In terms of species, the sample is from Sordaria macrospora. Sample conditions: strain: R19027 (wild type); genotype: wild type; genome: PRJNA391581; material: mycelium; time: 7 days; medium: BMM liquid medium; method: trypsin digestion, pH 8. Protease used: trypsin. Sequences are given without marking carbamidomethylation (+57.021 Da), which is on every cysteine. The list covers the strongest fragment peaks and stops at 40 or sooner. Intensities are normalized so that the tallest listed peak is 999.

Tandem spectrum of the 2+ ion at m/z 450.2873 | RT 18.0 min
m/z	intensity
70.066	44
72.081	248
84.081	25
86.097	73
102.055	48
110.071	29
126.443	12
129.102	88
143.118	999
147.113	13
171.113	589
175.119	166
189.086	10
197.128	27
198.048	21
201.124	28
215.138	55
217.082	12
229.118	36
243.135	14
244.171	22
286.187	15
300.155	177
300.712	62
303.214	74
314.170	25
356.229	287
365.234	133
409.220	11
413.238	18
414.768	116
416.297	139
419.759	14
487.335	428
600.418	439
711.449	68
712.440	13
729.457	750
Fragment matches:
- y1 +R, 175.119
- y2 +K, 303.214
- y3 +L, 416.297
- y4 +A, 487.335
- y4^2, 244.171
- y5 +L, 600.418
- y5^2, 300.712
- y6 +E, 729.457
- y6^2, 365.234
- y7^2 +V, 414.768
- b2 +AV, 171.113
- b3 +E, 300.155
- b4 +L, 413.238
- y2-NH3, 286.187
- y6-H2O, 711.449
- y6-NH3, 712.440
- y6-H2O^2, 356.229
- a2, 143.118
- internal VE-CO, 201.124
- internal EL-CO, 215.138
- internal VE, 229.118
- internal EL, 243.135
- internal ELA, 314.170
- V immonium, 72.081
- K-NH3 immonium, 84.081
- L/I immonium, 86.097
- E immonium, 102.055
Likeliest peptide: AVELALKR
How sure: near certain, 99%
Mods: none; Formula: C40H74N12O11; Mass error: +0.1 ppm; Intensity explained: 95%; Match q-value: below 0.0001; Measured neutral mass: 898.560 Da; Residues the ladder does not order: none